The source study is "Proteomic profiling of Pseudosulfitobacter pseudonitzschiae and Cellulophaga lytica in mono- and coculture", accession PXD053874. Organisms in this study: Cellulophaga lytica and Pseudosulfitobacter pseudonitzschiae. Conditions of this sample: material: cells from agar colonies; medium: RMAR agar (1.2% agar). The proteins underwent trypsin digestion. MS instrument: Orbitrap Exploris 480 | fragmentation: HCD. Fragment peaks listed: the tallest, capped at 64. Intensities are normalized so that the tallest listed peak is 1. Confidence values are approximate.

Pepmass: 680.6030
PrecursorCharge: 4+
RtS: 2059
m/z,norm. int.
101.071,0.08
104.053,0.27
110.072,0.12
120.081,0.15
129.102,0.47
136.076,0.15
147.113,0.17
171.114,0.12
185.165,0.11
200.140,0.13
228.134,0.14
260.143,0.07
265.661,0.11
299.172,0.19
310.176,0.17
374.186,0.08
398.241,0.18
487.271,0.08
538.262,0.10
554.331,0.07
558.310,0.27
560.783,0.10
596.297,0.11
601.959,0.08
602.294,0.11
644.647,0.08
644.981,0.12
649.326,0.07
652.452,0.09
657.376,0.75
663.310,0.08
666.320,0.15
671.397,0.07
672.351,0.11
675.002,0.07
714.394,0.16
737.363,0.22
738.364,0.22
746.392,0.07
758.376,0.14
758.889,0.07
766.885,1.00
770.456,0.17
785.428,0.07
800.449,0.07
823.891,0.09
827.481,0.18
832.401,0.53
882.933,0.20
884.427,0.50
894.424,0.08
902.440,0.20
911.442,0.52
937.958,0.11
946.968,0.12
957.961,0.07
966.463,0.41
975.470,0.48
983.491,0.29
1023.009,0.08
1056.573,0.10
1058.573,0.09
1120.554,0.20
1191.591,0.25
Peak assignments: y1 at 147.11, y2 at 310.18, y4 at 538.26, y5 at 666.32, y6 at 737.36, y7 at 884.43, y8 at 983.49, y9 at 1120.55, y9^2 at 560.78, y10 at 1191.59, y10^2 at 596.30, y13^2 at 738.36, y14^2 at 766.89, y15^2 at 832.40, y16^2 at 882.93, y17^2 at 911.44, y18^2 at 946.97, y19^2 at 975.47, b2 at 260.14, b3 at 374.19, b4 at 487.27, b5 at 558.31, b6 at 657.38, b7 at 770.46, b8 at 827.48, y1-18 at 129.10, y8-17 at 966.46, y14-17^2 at 758.38, y15-17^2 at 823.89, y17-18^2 at 902.44, y18-18^2 at 937.96, y20-18^2 at 1023.01, internal AV at 171.11, internal NI-28 at 200.14, internal NI at 228.13, internal NIA at 299.17, internal NIAV at 398.24, imm Q at 101.07, imm M at 104.05, imm H at 110.07, imm F at 120.08, imm Y at 136.08
Assignment: MKNIAVIGAGTMGNGIAHVFAQNNYK
How sure: 0.99
PTMs: none; Elemental formula: C119H191N35O34S2; Calculated mass: 2718.3734 Da; Intensity explained: 84%; Bond coverage: 21 of 25; Taxon: Cellulophaga lytica; Precursor neutral mass: 2718.383 Da; Residues whose order the peaks leave open: M1-K2, N14-I16